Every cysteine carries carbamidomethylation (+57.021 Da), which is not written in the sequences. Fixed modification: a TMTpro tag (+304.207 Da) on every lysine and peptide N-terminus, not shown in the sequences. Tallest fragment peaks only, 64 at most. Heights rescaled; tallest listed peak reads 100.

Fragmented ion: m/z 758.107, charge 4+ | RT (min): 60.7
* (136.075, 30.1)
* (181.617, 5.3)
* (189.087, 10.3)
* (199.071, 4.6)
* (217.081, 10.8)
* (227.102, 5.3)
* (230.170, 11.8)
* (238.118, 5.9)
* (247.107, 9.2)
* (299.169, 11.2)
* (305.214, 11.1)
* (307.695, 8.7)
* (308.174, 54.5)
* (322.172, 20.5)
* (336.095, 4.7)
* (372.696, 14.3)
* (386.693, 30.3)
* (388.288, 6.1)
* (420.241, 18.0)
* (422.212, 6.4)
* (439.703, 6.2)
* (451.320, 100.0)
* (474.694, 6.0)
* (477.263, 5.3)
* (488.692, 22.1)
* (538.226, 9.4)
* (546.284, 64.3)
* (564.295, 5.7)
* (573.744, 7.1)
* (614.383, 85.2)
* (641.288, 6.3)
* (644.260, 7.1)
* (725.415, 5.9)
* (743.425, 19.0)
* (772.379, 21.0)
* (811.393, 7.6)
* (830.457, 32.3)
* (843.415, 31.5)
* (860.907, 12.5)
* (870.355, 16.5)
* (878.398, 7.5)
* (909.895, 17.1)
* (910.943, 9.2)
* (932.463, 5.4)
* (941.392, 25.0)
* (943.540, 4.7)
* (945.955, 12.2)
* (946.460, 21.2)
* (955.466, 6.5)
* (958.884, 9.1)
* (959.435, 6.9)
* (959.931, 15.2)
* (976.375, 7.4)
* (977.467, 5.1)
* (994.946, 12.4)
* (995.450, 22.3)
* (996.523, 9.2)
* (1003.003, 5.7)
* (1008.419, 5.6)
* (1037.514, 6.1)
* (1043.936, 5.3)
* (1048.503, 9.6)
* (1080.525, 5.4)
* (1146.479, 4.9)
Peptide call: DGS[+79.9663]PEAPAS[+79.9663]PEREEVALSEYK
Reliability: 99%
Modifications: phosphorylation on S3 and phosphorylation on S9
Elemental formula: C112[13C]14H201N27[15N]4O50P2
Calculated mass: 3028.3965 Da
Matched intensity: 63%
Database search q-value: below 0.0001
Source protein: Microtubule-associated protein 2 (MAP2, P11137)
Species: Homo sapiens
Residues whose order the peaks leave open: P4-E5, P7-E14
Annotation:
* (136.075, 30.1) imm Y
* (181.617, 5.3) n/a
* (189.087, 10.3) SE-CO internal
* (199.071, 4.6) SE-H2O internal
* (217.081, 10.8) SE internal
* (227.102, 5.3) PE internal
* (230.170, 11.8) n/a
* (238.118, 5.9) n/a
* (247.107, 9.2) n/a
* (299.169, 11.2) n/a
* (305.214, 11.1) whole tag
* (307.695, 8.7) y2(2+)
* (308.174, 54.5) n/a
* (322.172, 20.5) n/a
* (336.095, 4.7) PAS[+79.9663] internal
* (372.696, 14.3) n/a
* (386.693, 30.3) n/a
* (388.288, 6.1) n/a
* (420.241, 18.0) b1
* (422.212, 6.4) n/a
* (439.703, 6.2) n/a
* (451.320, 100.0) y1
* (474.694, 6.0) n/a
* (477.263, 5.3) b2
* (488.692, 22.1) n/a
* (538.226, 9.4) n/a
* (546.284, 64.3) b3-H3PO4
* (564.295, 5.7) n/a
* (573.744, 7.1) n/a
* (614.383, 85.2) y2
* (641.288, 6.3) PEREE internal
* (644.260, 7.1) b3
* (725.415, 5.9) y3-H2O
* (743.425, 19.0) y3
* (772.379, 21.0) b5-H3PO4
* (811.393, 7.6) n/a
* (830.457, 32.3) y4
* (843.415, 31.5) b6-H3PO4
* (860.907, 12.5) n/a
* (870.355, 16.5) b5
* (878.398, 7.5) n/a
* (909.895, 17.1) b14-H3PO4(2+)
* (910.943, 9.2) n/a
* (932.463, 5.4) n/a
* (941.392, 25.0) b6
* (943.540, 4.7) y5
* (945.955, 12.2) n/a
* (946.460, 21.2) n/a
* (955.466, 6.5) n/a
* (958.884, 9.1) b14(2+)
* (959.435, 6.9) b15-H3PO4(2+)
* (959.931, 15.2) b15-H3PO4(2+) M+1
* (976.375, 7.4) n/a
* (977.467, 5.1) n/a
* (994.946, 12.4) b16-H3PO4(2+)
* (995.450, 22.3) b16-H3PO4(2+) M+1
* (996.523, 9.2) n/a
* (1003.003, 5.7) n/a
* (1008.419, 5.6) b15(2+)
* (1037.514, 6.1) n/a
* (1043.936, 5.3) b16(2+)
* (1048.503, 9.6) n/a
* (1080.525, 5.4) y16(2+)
* (1146.479, 4.9) n/a

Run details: Organism: Homo sapiens. Recorded for this sample: strain: RPE1; material: cells; tmt mix: wild type and Cdh1 mutant, barasertib and untreated. The protein sample was treated with trypsin for digestion. Instrument: Orbitrap Eclipse, HCD.